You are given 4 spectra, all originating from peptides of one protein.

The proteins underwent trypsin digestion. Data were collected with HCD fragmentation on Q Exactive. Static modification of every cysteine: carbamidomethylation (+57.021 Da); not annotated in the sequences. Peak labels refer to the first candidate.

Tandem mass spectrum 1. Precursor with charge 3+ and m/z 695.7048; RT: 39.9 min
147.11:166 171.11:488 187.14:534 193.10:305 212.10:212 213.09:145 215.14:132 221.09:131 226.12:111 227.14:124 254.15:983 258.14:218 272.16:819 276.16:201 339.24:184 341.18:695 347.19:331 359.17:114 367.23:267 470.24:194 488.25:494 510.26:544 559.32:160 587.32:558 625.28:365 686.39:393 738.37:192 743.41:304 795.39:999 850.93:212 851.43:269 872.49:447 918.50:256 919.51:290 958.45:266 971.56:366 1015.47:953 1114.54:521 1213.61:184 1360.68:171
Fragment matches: 147.11: y1 +K; 276.16: y2 +E; 347.19: y3 +A; 510.26: y4 +Y; 625.28: y5 +D; 738.37: y6 +L; 795.39: y7 +G; 958.45: y8 +Y; 1015.47: y9 +G; 1114.54: y10 +V; 1213.61: y11 +V; 1360.68: y12 +F; 850.93: y15 2+ +PDK; 171.11: b2 +GI; 272.16: b3 +T; 872.49: b8; 971.56: b9 +V; 258.14: y2-H2O; 254.15: b3-H2O; 367.23: b4-H2O; 187.14: int IT-CO; 193.10: int GY-CO; 213.09: int PD; 215.14: int IT; 221.09: int GY; 341.18: int PDK; 488.25: int PDKF; 587.32: int PDKFV; 686.39: int PDKFVV; 851.43: y15 2+ 13C
Call: GITIPDKFVVGYGLDYAEK
ID confidence: near certain, 99%

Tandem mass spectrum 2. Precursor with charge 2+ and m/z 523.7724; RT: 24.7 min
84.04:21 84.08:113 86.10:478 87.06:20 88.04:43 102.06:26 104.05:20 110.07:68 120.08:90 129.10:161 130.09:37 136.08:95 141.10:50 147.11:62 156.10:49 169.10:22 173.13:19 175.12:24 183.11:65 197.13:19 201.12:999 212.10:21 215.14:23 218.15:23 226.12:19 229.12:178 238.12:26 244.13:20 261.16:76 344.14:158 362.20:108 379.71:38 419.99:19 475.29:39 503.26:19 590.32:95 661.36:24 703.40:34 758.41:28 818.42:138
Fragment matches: 147.11: y1 +K; 261.16: y2 +N; 362.20: y3 +T; 475.29: y4 +I; 590.32: y5 +D; 703.40: y6 +I; 818.42: y7 +D; 229.12: b2 +DI; 344.14: b3 +D; 129.10: y1-H2O; 130.09: y1-NH3; 244.13: y2-NH3; 88.04: a1; 201.12: a2; 197.13: int IT-H2O; 215.14: int IT; 84.08: Imm-K-NH3; 86.10: Imm-L/I; 87.06: Imm-N
Call: DIDIDITNK
ID confidence: near certain, 99%

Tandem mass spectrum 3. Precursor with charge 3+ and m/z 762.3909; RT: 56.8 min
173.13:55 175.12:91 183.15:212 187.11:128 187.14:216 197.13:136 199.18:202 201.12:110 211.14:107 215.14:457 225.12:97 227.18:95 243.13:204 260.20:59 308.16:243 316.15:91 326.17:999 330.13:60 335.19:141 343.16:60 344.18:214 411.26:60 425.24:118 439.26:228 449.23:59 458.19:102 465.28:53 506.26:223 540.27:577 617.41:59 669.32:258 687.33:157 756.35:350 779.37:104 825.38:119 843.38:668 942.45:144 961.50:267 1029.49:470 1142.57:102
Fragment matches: 335.19: y3 +STK; 449.23: y4 +N; 225.12: y4 2+; 506.26: y5 +G; 669.32: y6 +Y; 756.35: y7 +S; 843.38: y8 +S; 942.45: y9 +V; 1029.49: y10 +S; 1142.57: y11 +I; 243.13: b2 +EI; 344.18: b3 +T; 825.38: y8-H2O; 326.17: b3-H2O; 439.26: b4-H2O; 215.14: a2; 173.13: int IS-CO; 183.15: int IP-CO; 187.11: int SV; 201.12: int IS; 211.14: int IP; 330.13: int DVD; 425.24: int PIDV; 540.27: int PIDVD; 687.33: int PIDVDF
Call: EITIPIDVDFISVSSYGNSTK
ID confidence: near certain, 99%

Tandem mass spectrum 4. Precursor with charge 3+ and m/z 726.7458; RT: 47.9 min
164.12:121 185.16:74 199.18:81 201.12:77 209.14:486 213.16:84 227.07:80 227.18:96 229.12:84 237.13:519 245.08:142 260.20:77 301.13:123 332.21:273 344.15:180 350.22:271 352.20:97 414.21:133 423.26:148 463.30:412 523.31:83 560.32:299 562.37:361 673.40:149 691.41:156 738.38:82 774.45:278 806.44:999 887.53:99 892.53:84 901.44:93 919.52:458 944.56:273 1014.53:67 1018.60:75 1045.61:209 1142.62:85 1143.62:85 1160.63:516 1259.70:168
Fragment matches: 260.20: y2 +LK; 423.26: y3 +Y; 560.32: y4 +H; 673.40: y5 +L; 774.45: y6 +T; 887.53: y7 +L; 944.56: y8 +G; 1045.61: y9 +T; 523.31: y9 2+; 1160.63: y10 +D; 1259.70: y11 +V; 237.13: b2 +HV; 350.22: b3 +L; 463.30: b4 +I; 562.37: b5 +V; 691.41: b6 +E; 806.44: b7 +D; 919.52: b8 +L; 1018.60: b9 +V; 1142.62: y10-H2O; 332.21: b3-H2O; 209.14: a2; 185.16: int VL-CO; 199.18: int LI-CO; 201.12: int VE-CO; 213.16: int VL; 227.07: int ED-H2O; 227.18: int LI; 229.12: int VE; 245.08: int ED; 301.13: int HY; 344.15: int VED; 352.20: int TLH; 414.21: int LHY; 1143.62: y10-H2O 13C
Call: HVLIVEDLVDTGLTLHYLK
ID confidence: near certain, 99%

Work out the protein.
Hypoxanthine phosphoribosyltransferase (Cthe_2254, A3DHM7, Acetivibrio thermocellus).

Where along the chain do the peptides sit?
EITIPIDVDFISVSSYGNSTK (54-74), DIDIDITNK (84-92), HVLIVEDLVDTGLTLHYLK (93-111), GITIPDKFVVGYGLDYAEK (144-162).

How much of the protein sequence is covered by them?
37%, that is 68 of 184 residues.